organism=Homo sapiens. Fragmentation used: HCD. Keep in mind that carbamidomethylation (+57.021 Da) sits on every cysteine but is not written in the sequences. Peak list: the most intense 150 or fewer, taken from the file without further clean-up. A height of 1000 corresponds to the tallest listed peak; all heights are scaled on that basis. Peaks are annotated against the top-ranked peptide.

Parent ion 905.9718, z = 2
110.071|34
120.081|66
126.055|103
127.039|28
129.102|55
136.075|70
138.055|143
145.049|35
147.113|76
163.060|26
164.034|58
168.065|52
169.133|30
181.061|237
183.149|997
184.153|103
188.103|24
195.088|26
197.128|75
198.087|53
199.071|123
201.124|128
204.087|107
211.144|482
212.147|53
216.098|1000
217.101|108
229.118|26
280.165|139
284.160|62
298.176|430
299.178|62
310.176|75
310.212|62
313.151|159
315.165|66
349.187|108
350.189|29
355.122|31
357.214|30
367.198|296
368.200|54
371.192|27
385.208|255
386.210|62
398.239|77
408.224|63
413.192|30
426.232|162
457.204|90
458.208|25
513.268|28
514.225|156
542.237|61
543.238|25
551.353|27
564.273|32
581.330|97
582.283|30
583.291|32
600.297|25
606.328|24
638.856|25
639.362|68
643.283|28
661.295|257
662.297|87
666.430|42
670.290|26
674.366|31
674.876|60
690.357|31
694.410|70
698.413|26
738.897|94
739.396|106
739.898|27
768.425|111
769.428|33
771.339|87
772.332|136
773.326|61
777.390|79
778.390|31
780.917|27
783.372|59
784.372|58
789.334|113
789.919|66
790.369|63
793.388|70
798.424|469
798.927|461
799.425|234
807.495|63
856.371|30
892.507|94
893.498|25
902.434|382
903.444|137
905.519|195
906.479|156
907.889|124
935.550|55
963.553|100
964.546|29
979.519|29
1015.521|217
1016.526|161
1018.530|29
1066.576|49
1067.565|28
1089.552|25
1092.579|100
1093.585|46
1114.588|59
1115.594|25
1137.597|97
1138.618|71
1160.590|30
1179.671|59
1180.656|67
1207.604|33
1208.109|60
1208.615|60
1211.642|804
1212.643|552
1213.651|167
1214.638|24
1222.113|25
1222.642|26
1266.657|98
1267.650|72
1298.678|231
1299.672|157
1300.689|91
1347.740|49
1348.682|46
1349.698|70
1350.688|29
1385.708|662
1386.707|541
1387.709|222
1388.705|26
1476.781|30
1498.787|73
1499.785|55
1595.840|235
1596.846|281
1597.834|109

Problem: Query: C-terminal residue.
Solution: The residue is threonine (T).

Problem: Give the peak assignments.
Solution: b_2 (216.098) | internal-PI-28 (183.149) | y_11 (1211.642) | y_13 (1385.708) | y_11 iso1 (1212.643) | y_13 iso1 (1386.707) | internal-PI (211.144) | y_15(2+) (798.424) | y_15(2+) iso1 (798.927) | internal-PIS (298.176) | y_8 (902.434) | y_15 iso1 (1596.846) | y_6 (661.295) | internal-PISS (385.208) | y_15 (1595.840) | y_15(2+) iso2 (799.425) | y_12 (1298.678) | y_13 iso2 (1387.709) | y_9 (1015.521) | y_11 iso2 (1213.651) | b_4 (426.232) | y_9 iso1 (1016.526) | b_3 (313.151) | y_12 iso1 (1299.672) | y_5 (514.225) | internal-PIS-18 (280.165) | y_8 iso1 (903.444) | y_7-17 (772.332) | internal-IS (201.124) | b_2-17 (199.071) | b_2 iso1 (217.101) | internal-PI-28 iso1 (184.153) | internal-PISSPV (581.330) | y_4 (457.204) | y_7-18 (771.339) | y_6 iso1 (662.297) | a_4 (398.239) | internal-PV (197.128) | y_14 (1498.787) | y_15-17(2+) (789.919) | Imm-F (120.081) | b_4-18 (408.224) | internal-PIS iso1 (299.178) | internal-SPV (284.160) | internal-PISS iso1 (386.210) | internal-PVI (310.212) | y_10 (1114.588) | y_14 iso1 (1499.785) | b_2-18 (198.087) | internal-PI iso1 (212.147) | Imm-H (110.071) | internal-PV-28 (169.133) | internal-FGHA (413.192) | b_6-18 (582.283) | b_5 (513.268) | y_6-18 (643.283) | internal-SSPV (371.192) | internal-PVILQ (551.353) | internal-GH (195.088) | y_13 iso3 (1388.705) | b_6 (600.297) | y_4 iso1 (458.208) | y_10 iso1 (1115.594) | a_2 (188.103) | y_11(2+) (606.328)

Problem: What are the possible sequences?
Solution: SQPISSPVILQFGHAET
Confidence in the match: secure, 99%
Could also be: nothing close

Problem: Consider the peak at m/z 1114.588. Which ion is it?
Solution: The m/z 1114.588 peak is y_10, meaning the last 10 residues (VILQFGHAET), charge 1+.

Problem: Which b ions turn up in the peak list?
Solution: b2, b3, b4, b5 and b6.

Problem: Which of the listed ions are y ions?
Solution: y4, y5, y6, y8, y9, y10, y11, y12, y13, y14 and y15.

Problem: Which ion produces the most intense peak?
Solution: The ion at m/z 216.098 is b_2, corresponding to the first 2 residues (SQ), charge 1+.